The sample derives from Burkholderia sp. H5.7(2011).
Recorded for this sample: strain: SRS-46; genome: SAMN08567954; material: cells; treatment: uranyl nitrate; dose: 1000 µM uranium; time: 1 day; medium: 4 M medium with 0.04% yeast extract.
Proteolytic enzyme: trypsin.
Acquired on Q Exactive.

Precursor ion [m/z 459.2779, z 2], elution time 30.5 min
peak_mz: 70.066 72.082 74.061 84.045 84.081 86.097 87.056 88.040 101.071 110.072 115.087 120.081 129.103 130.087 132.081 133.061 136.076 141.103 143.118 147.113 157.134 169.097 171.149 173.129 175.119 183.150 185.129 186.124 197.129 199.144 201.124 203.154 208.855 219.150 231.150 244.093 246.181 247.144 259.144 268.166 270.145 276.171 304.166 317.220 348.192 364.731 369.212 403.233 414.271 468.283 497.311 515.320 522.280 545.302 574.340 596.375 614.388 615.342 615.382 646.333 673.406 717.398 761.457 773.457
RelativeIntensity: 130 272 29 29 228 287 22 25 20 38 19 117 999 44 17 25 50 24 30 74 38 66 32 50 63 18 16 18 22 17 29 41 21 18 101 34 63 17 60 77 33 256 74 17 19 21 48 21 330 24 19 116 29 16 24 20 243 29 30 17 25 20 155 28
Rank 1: (cam)-VFVTPAVK
Assignment confidence: probable
Competing matches: none
Modifications: carbamidomethylation on the N-terminus
Chemical formula: C44H72N10O11
Theoretical neutral mass: 916.5382 Da
Intensity explained: 73%
Bonds covered: 7 of 7
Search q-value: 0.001
What each peak is: 70.07 is Imm-P, 72.08 is Imm-V, 74.06 is Imm-T, 84.08 is Imm-K-NH3, 120.08 is Imm-F, 129.10 is a1+, 130.09 is y1-NH3+, 141.10 is int(PA-CO), 147.11 is y1+, 169.10 is int(PA), 173.13 is int(VT-CO), 201.12 is int(VT), 219.15 is int(FV-CO), 246.18 is y2+, 247.14 is int(FV), 268.17 is int(PAV), 270.15 is int(TPA), 276.17 is a2+, 304.17 is b2+, 317.22 is y3+, 348.19 is int(FVT), 369.21 is int(VTPA), 403.23 is b3+, 414.27 is y4+, 497.31 is y5-H2O+, 515.32 is y5+, 596.38 is y6-H2O+, 614.39 is y6+, 761.46 is y7+